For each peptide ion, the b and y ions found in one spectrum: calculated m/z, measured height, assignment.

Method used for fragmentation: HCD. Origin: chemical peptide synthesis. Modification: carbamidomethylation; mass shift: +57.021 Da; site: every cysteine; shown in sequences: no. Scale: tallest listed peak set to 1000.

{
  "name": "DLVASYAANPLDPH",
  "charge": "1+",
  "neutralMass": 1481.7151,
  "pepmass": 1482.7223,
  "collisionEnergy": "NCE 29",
  "data": [[156.077, 120, "y1"], [253.130, 710, "y2"], [328.187, 110, "b3"], [368.156, 110, "y3"], [399.224, 100, "b4"], [486.256, 80, "b5"], [578.293, 1000, "y5"], [649.319, 120, "b6"], [692.336, 310, "y6"], [720.356, 320, "b7"], [763.373, 130, "y7"], [791.393, 340, "b8"], [834.410, 160, "y8"], [905.436, 320, "b9"], [997.474, 60, "y9"], [1002.489, 80, "b10"], [1084.506, 80, "y10"], [1230.600, 220, "b12"]]
}

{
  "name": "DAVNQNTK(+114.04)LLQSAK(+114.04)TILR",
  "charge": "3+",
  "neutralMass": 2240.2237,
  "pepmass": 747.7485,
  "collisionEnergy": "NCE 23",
  "data": [[175.119, 150, "y1"], [187.071, 310, "b2"], [286.140, 310, "b3"], [288.203, 90, "y2"], [401.287, 50, "y3"], [451.775, 130, "y7²⁺"], [502.335, 190, "y4"], [515.804, 120, "y8²⁺"], [528.241, 120, "b5"], [549.781, 110, "b9²⁺"], [572.346, 150, "y9²⁺"], [606.323, 80, "b10²⁺"], [628.888, 80, "y10²⁺"], [670.352, 80, "b11²⁺"], [744.473, 280, "y5"], [749.957, 80, "y11²⁺"], [800.481, 130, "y12²⁺"], [815.510, 170, "y6"], [857.502, 410, "y13²⁺"], [902.542, 520, "y7"], [921.531, 310, "y14²⁺"], [978.553, 1000, "y15²⁺"], [985.470, 90, "b8"], [1028.087, 140, "y16²⁺"], [1030.600, 430, "y8"], [1034.063, 80, "b17²⁺"], [1098.554, 130, "b9"], [1143.684, 90, "y9"]]
}

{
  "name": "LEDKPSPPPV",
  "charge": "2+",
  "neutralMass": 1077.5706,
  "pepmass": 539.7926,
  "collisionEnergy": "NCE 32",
  "data": [[118.086, 30, "y1"], [215.139, 1000, "y2"], [243.134, 260, "b2"], [312.192, 500, "y3"], [358.161, 70, "b3"], [384.200, 400, "b7²⁺"], [409.245, 480, "y4"], [418.729, 40, "y8²⁺"], [432.727, 200, "b8²⁺"], [481.253, 50, "b9²⁺"], [583.309, 90, "b5"], [593.329, 60, "y6"], [670.341, 160, "b6"], [721.424, 40, "y7"], [767.393, 230, "b7"], [836.451, 420, "y8"], [864.446, 110, "b8"], [965.494, 200, "y9"]]
}

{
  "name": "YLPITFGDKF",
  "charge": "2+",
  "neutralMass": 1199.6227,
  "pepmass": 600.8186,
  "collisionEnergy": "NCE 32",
  "data": [[166.086, 250, "y1"], [277.155, 190, "b2"], [294.181, 170, "y2"], [409.208, 50, "y3"], [462.745, 500, "y8²⁺"], [466.230, 170, "y4"], [519.287, 20, "y9²⁺"], [613.298, 250, "y5"], [714.346, 850, "y6"], [827.430, 220, "y7"], [907.456, 30, "b8"], [924.483, 1000, "y8"]]
}

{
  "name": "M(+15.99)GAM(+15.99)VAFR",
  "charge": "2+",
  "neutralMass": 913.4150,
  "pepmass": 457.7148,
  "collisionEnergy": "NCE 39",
  "data": [[175.119, 780, "y1"], [205.064, 460, "b2"], [276.101, 280, "b3"], [320.168, 40, "y5²⁺"], [322.187, 330, "y2"], [355.686, 10, "y6²⁺"], [384.197, 20, "y7²⁺"], [393.224, 1000, "y3"], [423.137, 50, "b4"], [492.293, 800, "y4"], [639.328, 160, "y5"], [710.365, 50, "y6"], [767.387, 70, "y7"]]
}

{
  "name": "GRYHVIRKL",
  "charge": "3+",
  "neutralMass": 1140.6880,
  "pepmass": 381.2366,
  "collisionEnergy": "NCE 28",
  "data": [[132.102, 60, "y1"], [214.130, 60, "b2"], [257.630, 400, "b4²⁺"], [260.197, 50, "y2"], [265.195, 10, "y4²⁺"], [307.164, 110, "b5²⁺"], [314.729, 170, "y5²⁺"], [377.193, 50, "b3"], [383.258, 40, "y6²⁺"], [416.298, 250, "y3"], [441.756, 40, "b7²⁺"], [464.790, 40, "y7²⁺"], [505.804, 70, "b8²⁺"], [514.252, 1000, "b4"], [529.382, 940, "y4"], [613.320, 60, "b5"], [628.450, 490, "y5"], [726.405, 20, "b6"]]
}

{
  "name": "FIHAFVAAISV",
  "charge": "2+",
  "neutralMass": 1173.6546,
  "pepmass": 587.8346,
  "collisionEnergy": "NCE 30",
  "data": [[118.086, 250, "y1"], [205.118, 920, "y2"], [318.202, 60, "y3"], [398.219, 90, "b3"], [429.237, 110, "b8²⁺"], [469.256, 90, "b4"], [616.324, 110, "b5"], [715.393, 180, "b6"], [786.430, 410, "b7"], [857.467, 1000, "b8"], [970.551, 200, "b9"], [1057.583, 50, "b10"]]
}

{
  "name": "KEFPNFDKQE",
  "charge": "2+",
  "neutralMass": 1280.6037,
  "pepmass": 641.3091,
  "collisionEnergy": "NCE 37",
  "data": [[258.145, 333, "b2"], [276.119, 282, "y2"], [404.214, 410, "y3"], [405.213, 795, "b3"], [519.241, 205, "y4"], [877.405, 1000, "y7"], [878.404, 462, "b7"], [1006.499, 359, "b8"], [1024.473, 487, "y8"]]
}

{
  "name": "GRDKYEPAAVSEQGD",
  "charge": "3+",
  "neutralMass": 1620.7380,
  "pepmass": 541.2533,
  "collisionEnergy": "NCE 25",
  "data": [[134.045, 520, "y1"], [191.066, 810, "y2"], [319.125, 120, "y3"], [329.157, 10, "b3"], [375.182, 20, "b6²⁺"], [423.709, 10, "b7²⁺"], [459.227, 70, "b8²⁺"], [494.746, 240, "b9²⁺"], [544.280, 1000, "b10²⁺"], [587.796, 410, "b11²⁺"], [620.315, 20, "b5"], [652.318, 750, "b12²⁺"], [716.347, 770, "b13²⁺"], [744.857, 170, "b14²⁺"], [749.358, 80, "b6"], [917.448, 20, "b8"], [988.485, 30, "b9"], [1087.553, 30, "b10"]]
}

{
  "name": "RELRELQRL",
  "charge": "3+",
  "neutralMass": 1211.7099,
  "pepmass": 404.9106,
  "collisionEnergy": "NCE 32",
  "data": [[132.102, 190, "y1"], [278.172, 200, "b4²⁺"], [286.151, 550, "b2"], [288.203, 70, "y2"], [342.693, 230, "b5²⁺"], [399.235, 1000, "b3"], [407.748, 730, "y6²⁺"], [416.262, 720, "y3"], [463.264, 420, "b7²⁺"], [464.290, 420, "y7²⁺"], [528.812, 260, "y8²⁺"], [529.346, 280, "y4"], [658.388, 240, "y5"], [797.463, 100, "b6"]]
}

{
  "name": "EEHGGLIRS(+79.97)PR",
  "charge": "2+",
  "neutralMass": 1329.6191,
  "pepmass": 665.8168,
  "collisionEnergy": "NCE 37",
  "data": [[175.119, 350, "y1"], [272.172, 1000, "y2"], [396.151, 90, "b3"], [510.194, 70, "b5"], [536.774, 60, "y9²⁺"], [595.271, 60, "y4"], [623.278, 80, "b6"], [892.464, 60, "b8"], [935.482, 70, "y8"]]
}

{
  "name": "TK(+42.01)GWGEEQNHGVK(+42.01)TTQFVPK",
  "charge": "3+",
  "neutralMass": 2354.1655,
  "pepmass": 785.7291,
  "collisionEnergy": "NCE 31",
  "data": [[147.113, 110, "y1"], [244.166, 1000, "y2"], [272.160, 510, "b2"], [329.182, 300, "b3"], [343.234, 80, "y3"], [490.302, 30, "y4"], [515.261, 20, "b4"], [618.361, 20, "y5"], [683.313, 30, "b12²⁺"], [699.380, 20, "y12²⁺"], [719.409, 20, "y6"], [768.365, 30, "b13²⁺"], [827.931, 60, "y14²⁺"], [892.452, 30, "y15²⁺"], [920.963, 290, "y16²⁺"], [990.562, 70, "y8"], [1014.003, 130, "y17²⁺"], [1042.513, 570, "y18²⁺"], [1146.652, 120, "y10"], [1283.711, 20, "y11"], [1365.618, 30, "b12"]]
}

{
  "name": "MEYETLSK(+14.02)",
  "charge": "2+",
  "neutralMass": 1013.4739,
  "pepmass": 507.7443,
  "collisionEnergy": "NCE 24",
  "data": [[161.128, 20, "y1"], [248.160, 40, "y2"], [261.090, 490, "b2"], [361.245, 20, "y3"], [377.703, 50, "y6²⁺"], [424.154, 40, "b3"], [462.292, 100, "y4"], [553.196, 10, "b4"], [591.335, 160, "y5"], [754.398, 1000, "y6"], [883.441, 360, "y7"]]
}

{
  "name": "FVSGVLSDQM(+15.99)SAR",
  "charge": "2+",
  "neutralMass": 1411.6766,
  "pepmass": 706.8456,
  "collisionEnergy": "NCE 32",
  "data": [[175.119, 110, "y1"], [246.156, 40, "y2"], [247.144, 620, "b2"], [333.188, 80, "y3"], [334.176, 120, "b3"], [391.198, 360, "b4"], [405.674, 10, "y7²⁺"], [462.216, 70, "y8²⁺"], [480.223, 70, "y4"], [490.266, 120, "b5"], [511.750, 10, "y9²⁺"], [583.777, 20, "y11²⁺"], [603.350, 30, "b6"], [608.282, 290, "y5"], [633.311, 10, "y12²⁺"], [723.309, 260, "y6"], [810.341, 1000, "y7"], [923.425, 980, "y8"], [1022.494, 110, "y9"], [1079.515, 210, "y10"], [1080.503, 100, "b10"], [1166.547, 820, "y11"], [1167.535, 410, "b11"], [1265.615, 10, "y12"]]
}